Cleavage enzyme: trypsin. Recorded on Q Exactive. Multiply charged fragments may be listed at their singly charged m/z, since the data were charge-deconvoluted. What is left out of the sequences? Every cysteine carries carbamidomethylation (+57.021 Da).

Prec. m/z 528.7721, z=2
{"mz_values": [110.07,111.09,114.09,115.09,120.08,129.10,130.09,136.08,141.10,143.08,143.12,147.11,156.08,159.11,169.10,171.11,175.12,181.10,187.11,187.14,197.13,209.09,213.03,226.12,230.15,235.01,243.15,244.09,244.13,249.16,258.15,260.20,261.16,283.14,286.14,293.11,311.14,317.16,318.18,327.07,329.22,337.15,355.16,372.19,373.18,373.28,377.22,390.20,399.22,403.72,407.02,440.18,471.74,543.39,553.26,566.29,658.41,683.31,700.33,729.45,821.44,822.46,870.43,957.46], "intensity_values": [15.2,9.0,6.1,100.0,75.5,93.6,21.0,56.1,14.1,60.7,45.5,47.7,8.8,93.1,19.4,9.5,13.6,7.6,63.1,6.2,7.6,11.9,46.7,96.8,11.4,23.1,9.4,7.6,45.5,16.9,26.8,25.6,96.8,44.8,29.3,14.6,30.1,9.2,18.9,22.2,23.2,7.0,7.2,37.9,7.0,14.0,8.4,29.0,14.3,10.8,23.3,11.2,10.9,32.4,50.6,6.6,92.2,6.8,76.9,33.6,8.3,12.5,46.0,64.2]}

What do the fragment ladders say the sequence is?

The 2+ precursor ion, m/z 528.7721, has neutral mass 1055.530 Da.

y series, read from the C-terminus, starting from water plus a proton (19.018):
y1 147.11: +128.09 = K
y2 261.16: +114.05 = N
y3 390.20: +129.04 = E
y4 553.26: +163.06 = Y
y5 700.33: +147.07 = F
y7 870.43: +170.10 = a gap consistent with A + V, or G + L/I
y8 957.46: +87.03 = S
What is left from the last y ion to MH+: 99.08 = V

The b ladder begins at 1.007 (a proton) and is read from the N-terminus:
b2 187.11: +186.10 = a gap consistent with S + V
b3 244.13: +57.02 = G

From b 244.13, y 700.33 and the neutral mass: 113.08 = L/I

The spectrum matches VSGIFYENK, whose calculated mass is 1055.529 Da. Telling L from I takes more than these masses.

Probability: 99%
Ion assignments: 120.08: Imm-F | 129.10: y1-H2O | 130.09: y1-NH3 | 136.08: Imm-Y | 143.12: internal-GI-CO | 147.11: y1 | 159.11: a2 | 169.10: b2-H2O | 171.11: internal-GI | 187.11: b2 | 226.12: b3-H2O | 243.15: y2-H2O | 244.09: internal-EN | 244.13: b3 | 258.15: internal-SGI | 261.16: y2 | 283.14: internal-FY-CO | 293.11: internal-YE | 311.14: internal-FY | 318.18: internal-GIF | 372.19: y3-H2O | 373.18: y3-NH3 | 390.20: y3 | 440.18: internal-FYE | 553.26: y4 | 683.31: y5-NH3 | 700.33: y5 | 870.43: y7 | 957.46: y8